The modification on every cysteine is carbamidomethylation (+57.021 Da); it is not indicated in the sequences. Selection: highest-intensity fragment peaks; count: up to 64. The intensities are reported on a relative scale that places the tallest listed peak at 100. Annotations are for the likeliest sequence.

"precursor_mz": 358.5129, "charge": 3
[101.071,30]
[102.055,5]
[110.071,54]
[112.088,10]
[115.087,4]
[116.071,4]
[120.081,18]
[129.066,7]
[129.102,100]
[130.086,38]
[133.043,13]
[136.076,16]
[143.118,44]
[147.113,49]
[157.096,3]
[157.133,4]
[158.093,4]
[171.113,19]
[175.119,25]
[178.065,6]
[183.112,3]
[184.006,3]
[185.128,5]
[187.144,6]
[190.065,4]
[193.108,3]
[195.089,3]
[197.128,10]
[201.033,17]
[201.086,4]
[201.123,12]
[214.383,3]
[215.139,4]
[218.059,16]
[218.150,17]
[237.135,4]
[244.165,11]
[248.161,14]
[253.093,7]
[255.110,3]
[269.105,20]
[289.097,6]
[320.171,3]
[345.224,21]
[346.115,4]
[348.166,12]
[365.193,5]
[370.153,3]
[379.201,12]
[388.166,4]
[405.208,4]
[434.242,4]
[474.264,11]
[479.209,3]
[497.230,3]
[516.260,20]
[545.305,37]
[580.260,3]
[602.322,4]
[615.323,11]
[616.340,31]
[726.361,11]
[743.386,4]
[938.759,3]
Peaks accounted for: 129.102 [y1-H2O], 110.071 [H immonium], 147.113 [y1], 143.118 [a2], 130.086 [y1-NH3], 101.071 [Q immonium], 516.260 [y4], 171.113 [b2], 248.161 [y2], 133.043 [C(cam) immonium], 348.166 [b6^2], 379.201 [y3], 615.323 [y5], 726.361 [y6-NH3], 365.193 [int. QVH], 116.071 [y2-NH3^2], 743.386 [y6], 388.166 [int. CQV], 346.115 [int. GCQ], 370.153 [int. HMT]
Top hit: LGCQVHMTK (near certain)
Calculated mass: 1072.5158 Da; Mass error: +1.0 ppm; Intensity explained: 54%; Backbone bonds with an ion: 7 of 8; Neutral mass: 1072.517 Da; Stretches of unproven order: L1-G2

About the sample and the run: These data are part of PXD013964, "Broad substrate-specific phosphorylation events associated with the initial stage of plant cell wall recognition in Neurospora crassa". The sample derives from Neurospora crassa. Conditions of this sample: strain: FGSC 2489; genotype: wild type; medium: Vogel's salts, pre-grown on 2% sucrose; treatment: glucomannodextrins; dose: 2 mM; time: 2 minute. Peptides were generated by digestion with trypsin. The measurements were made on Q Exactive.